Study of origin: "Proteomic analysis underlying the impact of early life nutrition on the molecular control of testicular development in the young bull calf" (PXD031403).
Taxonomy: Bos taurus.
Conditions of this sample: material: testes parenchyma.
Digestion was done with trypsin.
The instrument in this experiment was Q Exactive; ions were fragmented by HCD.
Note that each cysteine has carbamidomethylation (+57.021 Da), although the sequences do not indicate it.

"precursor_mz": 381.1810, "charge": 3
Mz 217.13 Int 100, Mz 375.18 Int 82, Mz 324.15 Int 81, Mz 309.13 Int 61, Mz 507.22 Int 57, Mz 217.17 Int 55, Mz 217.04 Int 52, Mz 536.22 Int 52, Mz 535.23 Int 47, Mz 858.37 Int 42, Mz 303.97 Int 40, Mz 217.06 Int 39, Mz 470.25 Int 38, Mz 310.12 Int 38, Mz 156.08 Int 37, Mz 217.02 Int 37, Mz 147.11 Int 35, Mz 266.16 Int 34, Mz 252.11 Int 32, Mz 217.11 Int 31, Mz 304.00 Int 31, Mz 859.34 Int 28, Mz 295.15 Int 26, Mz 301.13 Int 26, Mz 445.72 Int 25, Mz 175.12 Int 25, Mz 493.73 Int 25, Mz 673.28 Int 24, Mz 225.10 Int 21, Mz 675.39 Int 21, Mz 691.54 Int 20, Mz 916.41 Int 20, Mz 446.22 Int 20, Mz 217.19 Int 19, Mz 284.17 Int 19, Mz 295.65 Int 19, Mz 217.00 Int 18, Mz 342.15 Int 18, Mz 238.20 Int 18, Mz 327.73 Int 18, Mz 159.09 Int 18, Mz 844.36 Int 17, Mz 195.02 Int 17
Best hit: HNGPEHWHK
How sure: confident
Could also be: none in contention
Monoisotopic mass: 1140.5213 Da
Error: -0.1 ppm
Intensity explained: 32%
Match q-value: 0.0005
Protein's organism: Bos taurus
Observed mass: 1140.521 Da
Residues the ladder does not order: H1-N2, P4-E5
Interpreted peaks: p-H2O³⁺ = 375.18; b3 = 309.13; b5 = 535.23; b7 = 858.37; y3 = 470.25; y1 = 147.11; y2-H2O = 266.16; b2 = 252.11; y7²⁺ = 445.72; y8-H2O²⁺ = 493.73; y2 = 284.17; y4-NH3²⁺ = 295.65; immonium W = 159.09